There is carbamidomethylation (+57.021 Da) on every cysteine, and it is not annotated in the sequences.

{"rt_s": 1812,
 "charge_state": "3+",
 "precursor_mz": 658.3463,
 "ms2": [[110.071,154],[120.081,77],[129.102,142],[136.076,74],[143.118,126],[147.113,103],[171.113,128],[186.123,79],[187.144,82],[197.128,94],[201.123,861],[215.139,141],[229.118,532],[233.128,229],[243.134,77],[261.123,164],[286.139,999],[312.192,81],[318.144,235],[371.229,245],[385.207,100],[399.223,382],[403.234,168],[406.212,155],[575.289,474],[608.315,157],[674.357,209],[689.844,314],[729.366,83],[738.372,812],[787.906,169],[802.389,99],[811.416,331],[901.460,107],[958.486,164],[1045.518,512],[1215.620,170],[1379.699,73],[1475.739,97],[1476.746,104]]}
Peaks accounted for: [(575.289, "y5"), (674.357, "y6 +V"), (811.416, "y7 +H"), (406.212, "y7++"), (958.486, "y8 +F"), (1045.518, "y9 +S"), (1215.620, "y11 +GI"), (608.315, "y11++"), (689.844, "y12++ +Y"), (1475.739, "y13 +P"), (738.372, "y13++"), (787.906, "y14++ +V"), (229.118, "b2 +DL"), (286.139, "b3 +G"), (399.223, "b4 +L"), (729.366, "y13-H2O++"), (201.123, "a2"), (371.229, "a4"), (143.118, "int LG-CO"), (171.113, "int LG"), (197.128, "int VP"), (233.128, "int PY-CO"), (261.123, "int PY"), (318.144, "int PYG"), (110.071, "immonium H"), (120.081, "immonium F"), (136.076, "immonium Y"), (1476.746, "y13 13C")]
Possible identities:
#1 DLGLVPYGISFHVGSQQR, confident, 99%
PTMs: none
Explained intensity: 87%
Order not shown by the fragments: D1-L2, G8-I9, G14-R18

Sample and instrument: Experimental condition: material: biological traces on historical clothing; extract: SDS-PAGE single band, trypsin digest. The digesting enzyme was trypsin. Acquisition was done on Orbitrap Astral.